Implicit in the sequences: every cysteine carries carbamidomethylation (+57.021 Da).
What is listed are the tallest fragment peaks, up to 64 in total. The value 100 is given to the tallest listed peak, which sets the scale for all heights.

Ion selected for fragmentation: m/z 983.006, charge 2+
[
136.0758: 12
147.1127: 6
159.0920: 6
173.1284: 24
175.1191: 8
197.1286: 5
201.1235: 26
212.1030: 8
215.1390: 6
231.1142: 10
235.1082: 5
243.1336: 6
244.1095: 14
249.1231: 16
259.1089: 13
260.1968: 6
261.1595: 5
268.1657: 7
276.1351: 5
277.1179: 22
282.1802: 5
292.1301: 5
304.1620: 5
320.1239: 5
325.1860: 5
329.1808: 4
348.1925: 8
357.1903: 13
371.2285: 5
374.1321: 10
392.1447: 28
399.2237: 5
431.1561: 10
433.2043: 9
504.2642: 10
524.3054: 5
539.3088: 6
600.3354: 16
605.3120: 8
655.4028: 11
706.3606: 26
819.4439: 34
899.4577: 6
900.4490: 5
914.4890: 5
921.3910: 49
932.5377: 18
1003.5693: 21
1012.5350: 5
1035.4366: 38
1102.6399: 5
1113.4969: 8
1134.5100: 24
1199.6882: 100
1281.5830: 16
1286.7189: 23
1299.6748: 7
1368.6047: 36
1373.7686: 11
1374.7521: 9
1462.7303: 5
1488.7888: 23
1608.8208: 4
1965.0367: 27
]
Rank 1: SIFEDSSPVAIITTDELK (near certain)
Share of listed intensity explained: 45% | Backbone bonds with an ion: 15 of 17 | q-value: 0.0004 | Protein match: Uncharacterized protein (NEMVEDRAFT_v1g221241, A7T272) | Residues: 99-116 | Protein's organism: Nematostella vectensis
Annotation:
- 147.1127: y1
- 173.1284: a2
- 201.1235: b2
- 260.1968: y2
- 268.1657: int(PVA)
- 348.1925: b3
- 371.2285: y3-18
- 374.1321: int(FED-18)
- 392.1447: int(FED)
- 504.2642: y4
- 605.3120: y5
- 706.3606: y6
- 819.4439: y7
- 932.5377: y8
- 1003.5693: y9
- 1102.6399: y10
- 1199.6882: y11
- 1286.7189: y12
- 1373.7686: y13
- 1488.7888: y14

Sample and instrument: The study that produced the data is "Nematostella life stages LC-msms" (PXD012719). Sample from Nematostella vectensis. Enzymatic digestion was performed using trypsin. Which instrument? Q Exactive. Fragments with a clear isotope pattern were recalculated as singly charged ions.